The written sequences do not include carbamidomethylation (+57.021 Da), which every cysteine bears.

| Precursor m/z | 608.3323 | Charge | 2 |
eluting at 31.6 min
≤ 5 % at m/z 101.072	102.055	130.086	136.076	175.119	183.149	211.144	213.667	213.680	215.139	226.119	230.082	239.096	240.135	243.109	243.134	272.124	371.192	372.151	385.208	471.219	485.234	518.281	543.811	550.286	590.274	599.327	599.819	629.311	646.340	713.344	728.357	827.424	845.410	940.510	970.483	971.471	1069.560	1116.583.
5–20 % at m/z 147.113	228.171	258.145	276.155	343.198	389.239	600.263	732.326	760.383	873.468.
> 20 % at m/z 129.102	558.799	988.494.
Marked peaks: 129.102 -> y1-H2O+ | 988.494 -> y8+ | 558.799 -> y9++ | 873.468 -> y7+ | 147.113 -> y1+ | 228.171 -> b2+ | 760.383 -> y6+ | 343.198 -> b3+ | 276.155 -> y2+ | 258.145 -> y2-H2O+ | 389.239 -> y3+ | 130.086 -> y1-NH3+ | 550.286 -> y9-NH3++ | 1116.583 -> y9+ | 646.340 -> y5+ | 518.281 -> y4+ | 215.139 -> internal-EI-CO | 971.471 -> y8-NH3+ | 372.151 -> internal-NQE | 827.424 -> b7+ | 599.819 -> precursor-NH3++ | 102.055 -> E immonium | 970.483 -> y8-H2O+ | 599.327 -> precursor-H2O++ | 471.219 -> internal-DLNQ | 940.510 -> b8+ | 371.192 -> internal-QEI | 211.144 -> b2-NH3+ | 101.072 -> Q immonium | 485.234 -> internal-LNQE | 243.109 -> internal-NQ | 243.134 -> internal-EI | 629.311 -> y5-NH3+ | 1069.560 -> b9+
Suggested sequence: VKDLNQEIEK, probability 99%
Error: -0.5 ppm
Bonds covered: 9 of 9
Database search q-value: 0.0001
Protein: Leucine zipper protein 1 (Luzp1, Q8R4U7)
Location: 289-298
Species: Mus musculus

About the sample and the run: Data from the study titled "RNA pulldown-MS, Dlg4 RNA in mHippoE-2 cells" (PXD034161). Species of origin: Mus musculus. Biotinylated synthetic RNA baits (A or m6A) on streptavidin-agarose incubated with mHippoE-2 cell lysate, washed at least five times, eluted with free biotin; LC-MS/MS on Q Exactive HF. Recorded for this sample: strain: mHippoE-2; material: hippocampal cell line lysate; extract: RNA pulldown, streptavidin-agarose, biotin elution. The digestion used trypsin. Spectra were acquired on Q Exactive HF.